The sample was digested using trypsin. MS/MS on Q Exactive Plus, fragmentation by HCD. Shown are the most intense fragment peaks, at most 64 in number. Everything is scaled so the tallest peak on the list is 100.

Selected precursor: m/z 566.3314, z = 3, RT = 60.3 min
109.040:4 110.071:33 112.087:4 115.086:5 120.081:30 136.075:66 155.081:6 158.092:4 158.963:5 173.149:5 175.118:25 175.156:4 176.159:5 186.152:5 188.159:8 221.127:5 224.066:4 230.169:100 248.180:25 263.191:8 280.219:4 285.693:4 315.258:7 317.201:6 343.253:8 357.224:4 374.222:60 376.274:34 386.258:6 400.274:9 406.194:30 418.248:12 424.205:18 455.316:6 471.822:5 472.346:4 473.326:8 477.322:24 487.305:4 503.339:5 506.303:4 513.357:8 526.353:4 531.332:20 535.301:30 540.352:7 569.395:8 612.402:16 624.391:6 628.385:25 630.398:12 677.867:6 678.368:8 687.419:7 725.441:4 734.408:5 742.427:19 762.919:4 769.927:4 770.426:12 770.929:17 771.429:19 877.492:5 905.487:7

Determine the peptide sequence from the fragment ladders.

Precursor at m/z 566.3314 and 3+, hence neutral mass 1695.972 Da.

The b-ion series, read from the N-terminus, with a start of 1.007 (one proton):
b1 343.253: +342.246 = L/I with the terminal +229.16
b2 400.274: +57.021 = G
b3 513.357: +113.083 = L/I
b4 628.385: +115.028 = D
b5 742.427: +114.042 = N
b6 905.487: +163.060 = Y
How far from the last b ion to MH+ minus water? 773.48 = a gap, left open

Together the steps give [TMT6plex]-LGLDNY(773.48 Da), with each open stretch written as its mass. Each L may be isoleucine.

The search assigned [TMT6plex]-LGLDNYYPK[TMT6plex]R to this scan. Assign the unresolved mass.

YPK[TMT6plex]R accounts for the 773.48 gap (calc. 773.475).
The peptide's calculated mass is 1695.971 Da.

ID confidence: 0.99
Interpreted peaks: 112.087: Imm-R-NH3, 136.075: Imm-Y, 158.092: y1-NH3, 175.118: y1, 230.169: cleaved tag, 315.258: a1, 343.253: b1, 400.274: b2, 513.357: b3, 535.301: y6(2+), 612.402: y3-NH3, 628.385: b4, 677.867: y9(2+), 678.368: y9(2+) isotope, 742.427: b5, 877.492: a6, 905.487: b6